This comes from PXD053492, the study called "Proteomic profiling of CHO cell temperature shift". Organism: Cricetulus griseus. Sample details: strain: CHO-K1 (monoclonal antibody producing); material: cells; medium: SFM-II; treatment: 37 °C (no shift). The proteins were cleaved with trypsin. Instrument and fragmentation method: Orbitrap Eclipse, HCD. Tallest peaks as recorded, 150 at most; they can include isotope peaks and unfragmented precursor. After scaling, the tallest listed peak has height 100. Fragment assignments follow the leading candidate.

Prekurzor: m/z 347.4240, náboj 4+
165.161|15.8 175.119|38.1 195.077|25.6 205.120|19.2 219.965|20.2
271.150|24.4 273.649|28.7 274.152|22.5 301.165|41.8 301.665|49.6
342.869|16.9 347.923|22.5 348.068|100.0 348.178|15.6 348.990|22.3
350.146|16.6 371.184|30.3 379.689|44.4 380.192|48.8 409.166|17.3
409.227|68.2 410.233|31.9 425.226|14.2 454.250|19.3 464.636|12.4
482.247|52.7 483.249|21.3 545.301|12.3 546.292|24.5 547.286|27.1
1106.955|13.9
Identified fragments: 175.119 [y1]; 409.227 [y3]; 205.120 [y3(2+)]; 546.292 [y4]; 273.649 [y4(2+)]; 379.689 [y6(2+)]; 271.150 [b3]; 425.226 [b5]; 482.247 [b6]; 454.250 [a6]; 350.146 [int PDH]; 410.233 [y3+i]; 483.249 [b6+i]
Top hit: GGRPGGFPDHPHR
Match confidence: confident, 99%
Other candidates: none close
PTMs: none | Calculated mass: 1385.6701 Da | Mass error: -2.3 ppm | Intensity explained: 44% | Protein match: Pirin (Pir, A0A061HUL9) | Position in protein: 47-59 | Species: Cricetulus griseus | Order not fixed by the main ion series: G1-R3, P4-G5, P8-D9, P11-H12